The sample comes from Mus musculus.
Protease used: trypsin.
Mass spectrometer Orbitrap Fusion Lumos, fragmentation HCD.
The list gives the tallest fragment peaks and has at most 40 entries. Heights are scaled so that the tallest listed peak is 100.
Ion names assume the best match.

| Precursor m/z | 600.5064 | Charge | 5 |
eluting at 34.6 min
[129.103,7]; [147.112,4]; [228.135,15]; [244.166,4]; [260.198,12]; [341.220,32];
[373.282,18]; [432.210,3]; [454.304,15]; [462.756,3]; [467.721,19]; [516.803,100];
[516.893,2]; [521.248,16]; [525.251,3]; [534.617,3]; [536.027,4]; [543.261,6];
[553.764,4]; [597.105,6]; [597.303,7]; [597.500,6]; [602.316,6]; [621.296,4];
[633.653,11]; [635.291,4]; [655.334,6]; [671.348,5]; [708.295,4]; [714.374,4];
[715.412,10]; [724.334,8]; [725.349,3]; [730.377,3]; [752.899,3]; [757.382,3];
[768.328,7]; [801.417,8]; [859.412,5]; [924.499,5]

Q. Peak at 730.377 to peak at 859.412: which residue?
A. Observed 129.035, residue mass 129.043, matched to glutamate (E).

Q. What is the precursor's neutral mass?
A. In daltons, 2997.496, from (m/z − 1.00728) × 5.

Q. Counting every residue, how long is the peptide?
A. 25 residues.

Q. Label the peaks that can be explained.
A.
- 633.653: b16+++
- 801.417: y14++
- 597.303: prec-NH3^5 iso1
- 129.103: y1-H2O+
- 655.334: b5+
- 597.105: prec-NH3^5
- 602.316: y5+
- 597.500: prec-NH3^5 iso2
- 859.412: y7+
- 671.348: b17+++
- 244.166: y2+
- 553.764: b9++
- 147.112: y1+
- 635.291: b10++
- 730.377: y6+
- 534.617: y14+++
- 752.899: y13++
- 525.251: b8++

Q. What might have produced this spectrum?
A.
* TYRPHHQEGYKPGPLHIQEQTEQPK	0.99

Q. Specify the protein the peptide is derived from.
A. Lysosomal alpha-glucosidase (Gaa, P70699), residues 52 to 76.